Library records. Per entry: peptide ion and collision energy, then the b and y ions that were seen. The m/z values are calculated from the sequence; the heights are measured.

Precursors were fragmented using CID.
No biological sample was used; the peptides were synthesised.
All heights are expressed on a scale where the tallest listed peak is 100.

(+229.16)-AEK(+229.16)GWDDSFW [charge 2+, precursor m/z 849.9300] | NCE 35
mz = 301.207 rel = 1 annotation = b1; mz = 430.250 rel = 4 annotation = b2; mz = 515.808 rel = 4 annotation = b5++;
mz = 573.321 rel = 40 annotation = b6++; mz = 630.835 rel = 100 annotation = b7++; mz = 674.351 rel = 24 annotation = b8++;
mz = 747.885 rel = 22 annotation = b9++; mz = 787.508 rel = 3 annotation = b3; mz = 1030.609 rel = 1 annotation = b5;
mz = 1145.635 rel = 1 annotation = b6; mz = 1260.662 rel = 1 annotation = b7; mz = 1269.610 rel = 4 annotation = y8;
mz = 1347.694 rel = 1 annotation = b8; mz = 1398.653 rel = 2 annotation = y9

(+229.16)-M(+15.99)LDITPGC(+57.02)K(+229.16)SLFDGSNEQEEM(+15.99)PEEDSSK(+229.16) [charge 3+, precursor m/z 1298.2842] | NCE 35
mz = 550.340 rel = 32 annotation = y3; mz = 605.317 rel = 18 annotation = b3; mz = 665.367 rel = 5 annotation = y4;
mz = 718.401 rel = 9 annotation = b4; mz = 794.409 rel = 9 annotation = y5; mz = 819.448 rel = 14 annotation = b5;
mz = 845.967 rel = 5 annotation = b11++; mz = 919.501 rel = 5 annotation = b12++; mz = 977.015 rel = 100 annotation = b13++;
mz = 1020.505 rel = 45 annotation = y7; mz = 1106.063 rel = 9 annotation = b16++; mz = 1167.540 rel = 9 annotation = y8;
mz = 1170.584 rel = 18 annotation = b17++; mz = 1202.021 rel = 5 annotation = y19++; mz = 1234.614 rel = 18 annotation = b18++;
mz = 1363.656 rel = 32 annotation = b20++; mz = 1425.625 rel = 5 annotation = y10; mz = 1437.174 rel = 23 annotation = b21++;
mz = 1489.176 rel = 5 annotation = y22++; mz = 1537.702 rel = 50 annotation = y23++; mz = 1550.222 rel = 9 annotation = b23++;
mz = 1588.226 rel = 9 annotation = y24++; mz = 1614.743 rel = 9 annotation = b24++; mz = 1644.768 rel = 27 annotation = y25++;
mz = 1672.256 rel = 23 annotation = b25++; mz = 1702.281 rel = 9 annotation = y26++; mz = 1758.824 rel = 9 annotation = y27++;
mz = 1759.288 rel = 5 annotation = b27++; mz = 1837.996 rel = 9 annotation = b12; mz = 1940.823 rel = 64 annotation = y15;
mz = 1953.023 rel = 5 annotation = b13

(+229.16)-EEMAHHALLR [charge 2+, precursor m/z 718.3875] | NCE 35
mz = 288.203 rel = 4 annotation = y2; mz = 359.213 rel = 29 annotation = b1; mz = 373.725 rel = 1 annotation = y6++;
mz = 401.287 rel = 7 annotation = y3; mz = 409.243 rel = 2 annotation = y7++; mz = 414.200 rel = 2 annotation = b5++;
mz = 472.324 rel = 19 annotation = y4; mz = 474.763 rel = 1 annotation = y8++; mz = 482.729 rel = 57 annotation = b6++;
mz = 488.255 rel = 47 annotation = b2; mz = 518.248 rel = 100 annotation = b7++; mz = 539.285 rel = 1 annotation = y9++;
mz = 574.790 rel = 85 annotation = b8++; mz = 609.383 rel = 38 annotation = y5; mz = 619.296 rel = 33 annotation = b3;
mz = 631.332 rel = 32 annotation = b9++; mz = 690.333 rel = 54 annotation = b4; mz = 746.442 rel = 39 annotation = y6;
mz = 817.479 rel = 30 annotation = y7; mz = 827.392 rel = 64 annotation = b5; mz = 948.520 rel = 52 annotation = y8;
mz = 964.451 rel = 20 annotation = b6; mz = 1035.488 rel = 21 annotation = b7; mz = 1077.562 rel = 42 annotation = y9;
mz = 1148.572 rel = 18 annotation = b8; mz = 1261.656 rel = 28 annotation = b9

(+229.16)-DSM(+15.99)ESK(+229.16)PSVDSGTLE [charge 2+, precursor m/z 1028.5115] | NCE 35
mz = 345.197 rel = 11 annotation = b1; mz = 432.229 rel = 2 annotation = b2; mz = 506.246 rel = 1 annotation = y5;
mz = 579.265 rel = 2 annotation = b3; mz = 621.273 rel = 1 annotation = y6; mz = 668.845 rel = 4 annotation = b8++;
mz = 708.307 rel = 9 annotation = b4; mz = 718.379 rel = 7 annotation = b9++; mz = 720.341 rel = 1 annotation = y7;
mz = 739.383 rel = 4 annotation = y12++; mz = 775.892 rel = 100 annotation = b10++; mz = 795.339 rel = 3 annotation = b5;
mz = 812.901 rel = 1 annotation = y13++; mz = 819.408 rel = 7 annotation = b11++; mz = 847.919 rel = 9 annotation = b12++;
mz = 856.417 rel = 4 annotation = y14++; mz = 898.443 rel = 28 annotation = b13++; mz = 904.426 rel = 26 annotation = y9;
mz = 954.985 rel = 37 annotation = b14++; mz = 1152.597 rel = 19 annotation = b6; mz = 1261.684 rel = 4 annotation = y10;
mz = 1348.716 rel = 12 annotation = y11; mz = 1435.750 rel = 2 annotation = b9; mz = 1477.758 rel = 2 annotation = y12;
mz = 1550.777 rel = 2 annotation = b10; mz = 1694.831 rel = 1 annotation = b12; mz = 1711.826 rel = 6 annotation = y14

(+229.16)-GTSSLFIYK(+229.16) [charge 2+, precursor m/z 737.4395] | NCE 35
mz = 287.192 rel = 7 annotation = b1; mz = 376.276 rel = 45 annotation = y1; mz = 388.239 rel = 10 annotation = b2;
mz = 456.791 rel = 2 annotation = y5++; mz = 475.271 rel = 14 annotation = b3; mz = 539.339 rel = 100 annotation = y2;
mz = 543.823 rel = 6 annotation = y7++; mz = 562.303 rel = 36 annotation = b4; mz = 652.423 rel = 53 annotation = y3;
mz = 675.387 rel = 55 annotation = b5; mz = 799.492 rel = 69 annotation = y4; mz = 822.456 rel = 84 annotation = b6;
mz = 912.576 rel = 19 annotation = y5; mz = 935.540 rel = 82 annotation = b7; mz = 999.608 rel = 21 annotation = y6;
mz = 1086.640 rel = 21 annotation = y7; mz = 1098.603 rel = 38 annotation = b8; mz = 1187.687 rel = 10 annotation = y8

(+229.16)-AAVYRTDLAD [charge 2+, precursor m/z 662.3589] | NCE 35
mz = 301.207 rel = 4 annotation = b1; mz = 372.244 rel = 5 annotation = b2; mz = 395.742 rel = 4 annotation = b5++;
mz = 471.313 rel = 11 annotation = b3; mz = 503.780 rel = 100 annotation = b7++; mz = 560.322 rel = 25 annotation = b8++;
mz = 595.840 rel = 53 annotation = b9++; mz = 634.376 rel = 6 annotation = b4; mz = 690.342 rel = 1 annotation = y6;
mz = 853.405 rel = 5 annotation = y7; mz = 952.473 rel = 4 annotation = y8; mz = 1023.511 rel = 7 annotation = y9

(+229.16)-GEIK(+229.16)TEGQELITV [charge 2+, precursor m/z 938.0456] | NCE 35
mz = 416.234 rel = 2 annotation = b2; mz = 529.318 rel = 1 annotation = b3; mz = 558.837 rel = 6 annotation = b6++;
mz = 587.348 rel = 2 annotation = b7++; mz = 651.377 rel = 9 annotation = b8++; mz = 702.403 rel = 7 annotation = y6;
mz = 715.898 rel = 53 annotation = b9++; mz = 759.425 rel = 3 annotation = y7; mz = 772.440 rel = 100 annotation = b10++;
mz = 794.953 rel = 4 annotation = y12++; mz = 828.982 rel = 91 annotation = b11++; mz = 879.506 rel = 28 annotation = b12++;
mz = 886.576 rel = 2 annotation = b4; mz = 888.467 rel = 5 annotation = y8; mz = 1116.667 rel = 3 annotation = b6;
mz = 1301.747 rel = 1 annotation = b8

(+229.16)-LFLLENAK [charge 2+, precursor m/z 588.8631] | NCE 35
mz = 218.150 rel = 12 annotation = y2; mz = 231.121 rel = 6 annotation = y4++; mz = 332.193 rel = 24 annotation = y3;
mz = 343.254 rel = 27 annotation = b1; mz = 344.205 rel = 9 annotation = y6++; mz = 461.235 rel = 9 annotation = y4;
mz = 490.323 rel = 36 annotation = b2; mz = 574.320 rel = 18 annotation = y5; mz = 603.407 rel = 64 annotation = b3;
mz = 687.404 rel = 9 annotation = y6; mz = 716.491 rel = 79 annotation = b4; mz = 834.472 rel = 15 annotation = y7;
mz = 845.533 rel = 100 annotation = b5; mz = 959.576 rel = 45 annotation = b6; mz = 1030.613 rel = 48 annotation = b7

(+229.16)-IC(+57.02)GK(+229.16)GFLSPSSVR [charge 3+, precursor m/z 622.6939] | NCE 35
mz = 175.119 rel = 5 annotation = y1; mz = 273.156 rel = 5 annotation = y5++; mz = 274.187 rel = 5 annotation = y2;
mz = 316.672 rel = 2 annotation = y6++; mz = 343.254 rel = 32 annotation = b1; mz = 448.251 rel = 2 annotation = y4;
mz = 459.286 rel = 34 annotation = b4++; mz = 475.259 rel = 7 annotation = y9++; mz = 487.797 rel = 29 annotation = b5++;
mz = 503.285 rel = 17 annotation = b2; mz = 545.304 rel = 34 annotation = y5; mz = 560.306 rel = 15 annotation = b3;
mz = 561.331 rel = 63 annotation = b6++; mz = 617.873 rel = 2 annotation = b7++; mz = 632.336 rel = 27 annotation = y6;
mz = 653.888 rel = 12 annotation = y10++; mz = 661.389 rel = 95 annotation = b8++; mz = 682.398 rel = 39 annotation = y11++;
mz = 709.915 rel = 7 annotation = b9++; mz = 745.420 rel = 37 annotation = y7; mz = 753.431 rel = 59 annotation = b10++;
mz = 762.414 rel = 98 annotation = y12++; mz = 796.947 rel = 100 annotation = b11++; mz = 846.481 rel = 51 annotation = b12++;
mz = 892.489 rel = 10 annotation = y8; mz = 949.510 rel = 17 annotation = y9; mz = 1321.770 rel = 2 annotation = b8